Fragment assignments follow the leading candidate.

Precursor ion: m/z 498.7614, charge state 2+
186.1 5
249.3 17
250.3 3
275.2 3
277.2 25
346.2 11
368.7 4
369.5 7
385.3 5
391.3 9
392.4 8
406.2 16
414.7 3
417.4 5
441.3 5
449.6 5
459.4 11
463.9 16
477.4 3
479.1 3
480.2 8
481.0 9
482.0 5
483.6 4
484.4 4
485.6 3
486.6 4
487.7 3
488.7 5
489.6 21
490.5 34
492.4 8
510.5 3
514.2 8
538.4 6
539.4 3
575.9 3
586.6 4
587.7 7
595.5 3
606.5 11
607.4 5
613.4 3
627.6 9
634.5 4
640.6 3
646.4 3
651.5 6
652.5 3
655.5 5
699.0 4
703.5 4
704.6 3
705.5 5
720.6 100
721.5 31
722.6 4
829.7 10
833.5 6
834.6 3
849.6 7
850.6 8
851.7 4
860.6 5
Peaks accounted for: a2 = 249.3, y2 = 275.2, b2 = 277.2, y3 = 346.2, b3 = 391.3, y4 = 459.4, b4 = 538.4, y5 = 606.5, y5 iso1 = 607.4, b5-NH3 = 634.5, b5 = 651.5, b5 iso1 = 652.5, b6-NH3 = 705.5, y6 = 720.6, y6 iso1 = 721.5, b7-NH3 = 833.5, b7-NH3 iso1 = 834.6, y7 = 849.6, b7 = 850.6, b7 iso1 = 851.7
Putative peptide: FENFLAQK
Confidence: secure, 99%
Elemental formula: C47H69N11O13
Precursor mass error: +0.6 ppm
Matched intensity: 50%
Cleavages seen: 7 of 7
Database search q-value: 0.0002
Order not fixed by the main ion series: none

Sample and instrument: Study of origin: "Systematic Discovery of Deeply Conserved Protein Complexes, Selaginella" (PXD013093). The sample comes from Selaginella moellendorffii. Recorded for this sample: run type: fraction series; material: green tissue; extract: native protein extract, size exclusion chromatography; fraction: SEC fraction 04. Proteins were proteolysed with trypsin. The measurements were made on Orbitrap Fusion Lumos. Fragment tolerance: 0.5 m/z.